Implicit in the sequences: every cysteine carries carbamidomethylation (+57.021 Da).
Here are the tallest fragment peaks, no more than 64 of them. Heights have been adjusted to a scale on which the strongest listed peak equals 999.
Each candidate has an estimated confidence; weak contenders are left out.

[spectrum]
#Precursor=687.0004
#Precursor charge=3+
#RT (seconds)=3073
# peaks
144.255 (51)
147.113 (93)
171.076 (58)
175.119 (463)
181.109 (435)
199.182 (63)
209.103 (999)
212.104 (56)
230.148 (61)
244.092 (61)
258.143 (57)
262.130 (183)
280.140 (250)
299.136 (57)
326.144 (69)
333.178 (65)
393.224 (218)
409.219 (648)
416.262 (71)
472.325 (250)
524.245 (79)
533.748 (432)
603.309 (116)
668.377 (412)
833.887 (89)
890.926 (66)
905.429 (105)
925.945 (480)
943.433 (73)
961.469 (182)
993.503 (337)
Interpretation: HAALKEEVDQREEDYAR
P(correct): 0.99
Other candidates: none close
Modified residues: none
Bonds covered: 8 of 16
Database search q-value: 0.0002
Fragment assignments: 175.119 is y1, 181.109 is a2, 209.103 is b2, 230.148 is int. KE-CO, 244.092 is int. DQ, 258.143 is int. KE, 262.130 is b3-H2O, 280.140 is b3, 393.224 is b4, 409.219 is y3, 524.245 is y4, 533.748 is y8++, 833.887 is y13++, 925.945 is y15++, 961.469 is y16++, 993.503 is b9

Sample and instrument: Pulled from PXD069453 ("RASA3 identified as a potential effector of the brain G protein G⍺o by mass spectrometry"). Species sampled: Mus musculus. Conditions of this sample: material: whole brain lysate immunoprecipitate; treatment: anti-Gαo IP, GDP; dose: 100 µM nucleotide; extract: gel plug in-gel tryptic digest. Protein cleavage by trypsin. Run on Q Exactive Plus.